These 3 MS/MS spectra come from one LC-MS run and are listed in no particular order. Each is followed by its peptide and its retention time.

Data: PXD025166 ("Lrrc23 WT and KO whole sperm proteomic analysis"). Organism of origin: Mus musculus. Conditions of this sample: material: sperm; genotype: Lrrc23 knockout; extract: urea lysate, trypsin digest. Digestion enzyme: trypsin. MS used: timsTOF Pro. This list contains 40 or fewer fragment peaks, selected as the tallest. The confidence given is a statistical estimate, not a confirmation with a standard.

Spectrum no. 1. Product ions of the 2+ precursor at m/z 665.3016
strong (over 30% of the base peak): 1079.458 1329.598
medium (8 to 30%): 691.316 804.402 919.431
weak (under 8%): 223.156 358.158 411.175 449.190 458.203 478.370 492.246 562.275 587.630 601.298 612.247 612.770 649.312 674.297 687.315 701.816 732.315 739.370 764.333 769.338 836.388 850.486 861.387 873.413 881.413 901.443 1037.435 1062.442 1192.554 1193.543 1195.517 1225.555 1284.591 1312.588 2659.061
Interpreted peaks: 449.190 y3+ +C[Carbamidomethyl]NR, 562.275 y4+ +L, 691.316 y5+ +E, 804.402 y6+ +I, 919.431 y7+ +D, 1079.458 y8+ +C[Carbamidomethyl], 1192.554 y9+ +I, 411.175 b3+ +HIC[Carbamidomethyl], 881.413 b7+, 674.297 y5-NH3+, 1062.442 y8-NH3+, 223.156 a2+, 1329.598 p+, 358.158 internal DIE
Potential peptides:
1. HIC[Carbamidomethyl]DIELC[Carbamidomethyl]NR (99%)
RT (min): 6.0

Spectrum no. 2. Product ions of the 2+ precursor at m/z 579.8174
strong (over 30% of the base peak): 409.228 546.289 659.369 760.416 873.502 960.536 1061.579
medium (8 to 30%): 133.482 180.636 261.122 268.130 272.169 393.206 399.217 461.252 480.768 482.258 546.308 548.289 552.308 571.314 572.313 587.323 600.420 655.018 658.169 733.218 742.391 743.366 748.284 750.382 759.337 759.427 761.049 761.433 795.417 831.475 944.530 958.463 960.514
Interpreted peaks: 272.169 y2+ +PR, 409.228 y3+ +H, 546.289 y4+ +H, 659.369 y5+ +I, 760.416 y6+ +T, 873.502 y7+ +L, 960.536 y8+ +S, 480.768 y8++, 1061.579 y9+ +T, 399.217 b4+, 268.130 b3-H2O+, 482.258 b5-H2O+, 571.314 p-NH3++
Potential peptides:
1. PTSLTIHHPR (99%)
RT (min): 9.0

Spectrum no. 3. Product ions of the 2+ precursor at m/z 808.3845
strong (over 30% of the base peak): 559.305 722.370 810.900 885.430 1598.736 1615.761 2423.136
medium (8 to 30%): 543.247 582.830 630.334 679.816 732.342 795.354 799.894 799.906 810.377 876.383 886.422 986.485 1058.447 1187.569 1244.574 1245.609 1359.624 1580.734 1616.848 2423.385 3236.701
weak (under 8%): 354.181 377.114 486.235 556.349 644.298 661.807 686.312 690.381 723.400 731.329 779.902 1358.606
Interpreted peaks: 559.305 y5+, 722.370 y6+ +Y, 885.430 y7+ +Y, 986.485 y8+ +T, 1187.569 y11+ +GGS, 486.235 b5+, 543.247 b6+ +G, 731.329 b8+ +ST, 686.312 y13-NH3++, 876.383 b9-H2O+, 1615.761 p+
Potential peptides:
1. INSNGGSTYYPDTVK (99%)
RT (min): 6.4